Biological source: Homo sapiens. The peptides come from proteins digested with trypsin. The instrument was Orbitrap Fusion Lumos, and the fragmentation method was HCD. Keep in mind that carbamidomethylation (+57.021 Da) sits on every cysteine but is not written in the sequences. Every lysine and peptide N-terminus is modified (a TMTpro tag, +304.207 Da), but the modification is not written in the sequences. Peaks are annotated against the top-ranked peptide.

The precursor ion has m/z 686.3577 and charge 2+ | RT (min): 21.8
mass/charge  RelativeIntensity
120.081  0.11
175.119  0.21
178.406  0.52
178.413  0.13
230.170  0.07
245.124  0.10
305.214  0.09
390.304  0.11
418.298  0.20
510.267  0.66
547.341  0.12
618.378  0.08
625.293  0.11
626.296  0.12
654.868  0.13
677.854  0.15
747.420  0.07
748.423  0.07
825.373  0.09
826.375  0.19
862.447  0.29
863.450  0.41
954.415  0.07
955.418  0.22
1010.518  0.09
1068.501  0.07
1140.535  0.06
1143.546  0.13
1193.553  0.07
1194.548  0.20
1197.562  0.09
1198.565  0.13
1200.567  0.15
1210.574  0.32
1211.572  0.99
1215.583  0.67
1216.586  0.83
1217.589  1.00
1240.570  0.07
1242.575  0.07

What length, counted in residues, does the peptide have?
9 residues.

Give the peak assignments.
mz,ion
175.12,y1 +R
510.27,y4 +FTS
625.29,y5 +D
825.37,y7 +AE
954.42,y8 +E
418.30,b1 +I
547.34,b2 +E
618.38,b3 +A
747.42,b4 +E
862.45,b5 +D
245.12,y2-NH3
390.30,a1
120.08,imm F
305.21,intact tag

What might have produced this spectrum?
IEAEDFTSR
Probability: 0.99
Could also be: none

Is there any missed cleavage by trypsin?
None present.

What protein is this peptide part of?
Transcription initiation factor TFIID subunit 4 (TAF4, O00268), residues 632 to 640.